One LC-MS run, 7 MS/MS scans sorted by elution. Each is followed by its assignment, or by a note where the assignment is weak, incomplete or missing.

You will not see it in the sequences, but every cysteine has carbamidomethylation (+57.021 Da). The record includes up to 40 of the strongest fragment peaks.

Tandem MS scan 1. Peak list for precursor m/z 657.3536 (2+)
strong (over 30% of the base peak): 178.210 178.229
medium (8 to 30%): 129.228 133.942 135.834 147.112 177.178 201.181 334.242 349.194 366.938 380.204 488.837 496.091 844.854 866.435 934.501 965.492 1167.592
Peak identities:
| m/z | ion |
|---|---|
| 147.112 | y1 +K |
| 349.194 | y3 +AM |
| 934.501 | y9 |
| 380.204 | b2 +HK(gg) |
| 866.435 | b7 |
| 1167.592 | b10 +VAM |
Matches:
* HK(gg)TTGQVVAMK (90%)

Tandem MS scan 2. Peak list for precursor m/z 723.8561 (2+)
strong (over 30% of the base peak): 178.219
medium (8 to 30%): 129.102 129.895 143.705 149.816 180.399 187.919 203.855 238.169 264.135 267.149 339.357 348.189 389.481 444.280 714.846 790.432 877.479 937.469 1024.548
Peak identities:
| m/z | ion |
|---|---|
| 348.189 | y3 +NSK |
| 790.432 | y6 +SLK(gg) |
| 877.479 | y7 +S |
| 1024.548 | y8 +F |
| 129.102 | y1-18 |
| 264.135 | a2 |
| 714.846 | parent-18^2 |
Matches:
* QYMFSSLK(gg)NSK (90%)

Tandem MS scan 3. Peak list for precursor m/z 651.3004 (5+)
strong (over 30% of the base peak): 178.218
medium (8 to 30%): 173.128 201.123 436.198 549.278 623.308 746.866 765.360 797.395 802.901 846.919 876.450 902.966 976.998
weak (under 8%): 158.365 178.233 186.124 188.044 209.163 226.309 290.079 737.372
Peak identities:
| m/z | ion |
|---|---|
| 436.198 | y3 +TCR |
| 549.278 | y4 +L |
| 765.360 | y6 +DT |
| 201.123 | b2 +TV |
| 902.966 | b14^2 |
| 173.128 | a2 |
Matches:
* TVYCNVHK(gg)HEPLVLFCESCDTLTCR (60%)

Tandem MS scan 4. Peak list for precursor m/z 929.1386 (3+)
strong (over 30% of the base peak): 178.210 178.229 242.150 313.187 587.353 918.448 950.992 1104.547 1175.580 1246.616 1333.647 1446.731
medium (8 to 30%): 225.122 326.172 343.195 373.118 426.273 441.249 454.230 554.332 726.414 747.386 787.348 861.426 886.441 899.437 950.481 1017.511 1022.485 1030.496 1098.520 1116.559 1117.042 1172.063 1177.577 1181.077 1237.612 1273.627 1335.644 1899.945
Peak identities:
| m/z | ion |
|---|---|
| 587.353 | y4 |
| 747.386 | y5 +C |
| 861.426 | y6 +N |
| 918.448 | y7 +G |
| 1017.511 | y8 +V |
| 1104.547 | y9 +S |
| 1175.580 | y10 +A |
| 1246.616 | y11 +A |
| 1333.647 | y12 +S |
| 1446.731 | y13 +L |
| 1899.945 | y17 |
| 950.481 | y17^2 |
| 1030.496 | y18^2 +C |
| 1116.559 | y20^2 +TA |
| 242.150 | b2 +IQ |
| 313.187 | b3 +A |
| 426.273 | b4 +L |
| 554.332 | b5 +Q |
| 726.414 | b7 +TA |
| 886.441 | b8 +C |
| 1098.520 | b10 +PD |
| 1172.063 | y21-17^2 |
| 225.122 | b2-17 |
| 326.172 | internal PDL |
| 343.195 | internal LQT |
| 373.118 | internal CPD |
| 454.230 | internal PDLQ |
Matches:
* IQALQTACPDLQLSAASVGNCPTK(gg)K (99%)

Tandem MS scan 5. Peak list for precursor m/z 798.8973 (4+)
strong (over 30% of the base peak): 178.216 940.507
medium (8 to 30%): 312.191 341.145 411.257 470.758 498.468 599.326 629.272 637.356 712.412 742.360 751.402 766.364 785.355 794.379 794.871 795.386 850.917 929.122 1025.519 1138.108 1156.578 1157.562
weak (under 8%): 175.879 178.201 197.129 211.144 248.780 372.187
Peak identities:
| m/z | ion |
|---|---|
| 599.326 | y5 |
| 712.412 | y6 +L |
| 940.507 | y8 +PM |
| 470.758 | y8^2 |
| 1156.578 | y10 +SE |
| 794.379 | y15^2 |
| 850.917 | y16^2 +I |
| 197.129 | b2 +VP |
| 411.257 | b4 +IT |
| 637.356 | b6 +PE |
| 751.402 | b7 +N |
| 211.144 | internal PI |
| 312.191 | internal PIT |
| 341.145 | internal PEN |
| 372.187 | internal K(gg)E |
| 629.272 | internal PCK(gg)E |
| 742.360 | internal PCK(gg)EI |
Matches:
* VPITPENPCK(gg)EIIGGTSESEPMLSHTVR (90%)

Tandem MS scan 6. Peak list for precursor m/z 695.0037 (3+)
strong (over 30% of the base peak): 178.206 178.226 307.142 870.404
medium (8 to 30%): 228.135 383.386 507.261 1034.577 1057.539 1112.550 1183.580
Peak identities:
| m/z | ion |
|---|---|
| 307.142 | y2 +CK |
| 507.261 | y4 +TV |
| 870.404 | y7 +AYE |
| 1112.550 | y8 +K(gg) |
| 1183.580 | y9 +A |
| 228.135 | b2 +VQ |
Matches:
* VQGYFASFAK(gg)AYETVCK (90%)

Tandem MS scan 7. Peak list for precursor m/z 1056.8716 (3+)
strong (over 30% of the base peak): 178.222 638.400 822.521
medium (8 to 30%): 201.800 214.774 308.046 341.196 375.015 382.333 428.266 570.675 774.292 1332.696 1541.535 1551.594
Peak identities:
| m/z | ion |
|---|---|
| 428.266 | y4 |
| 638.400 | y6 +PL |
| 822.521 | y8 +AI |
| 1332.696 | b11 |
Matches:
* K(gg)MTEFGNLALIDQDAGQEDGVAIPLPGVR (60%)

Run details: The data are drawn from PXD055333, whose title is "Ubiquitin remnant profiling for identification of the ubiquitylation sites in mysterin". The specimen is from Homo sapiens. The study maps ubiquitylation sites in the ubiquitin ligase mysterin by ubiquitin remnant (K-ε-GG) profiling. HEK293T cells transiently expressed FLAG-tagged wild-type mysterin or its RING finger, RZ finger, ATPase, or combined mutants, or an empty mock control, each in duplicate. Experimental condition: strain: HEK293T; material: cells; genotype: mysterin ATPase mutant (K2426A/K2775A) overexpression; extract: K-ε-GG ubiquitin remnant peptide enrichment. Proteolytic enzyme: trypsin. Instrument and fragmentation method: Orbitrap Fusion Lumos, HCD.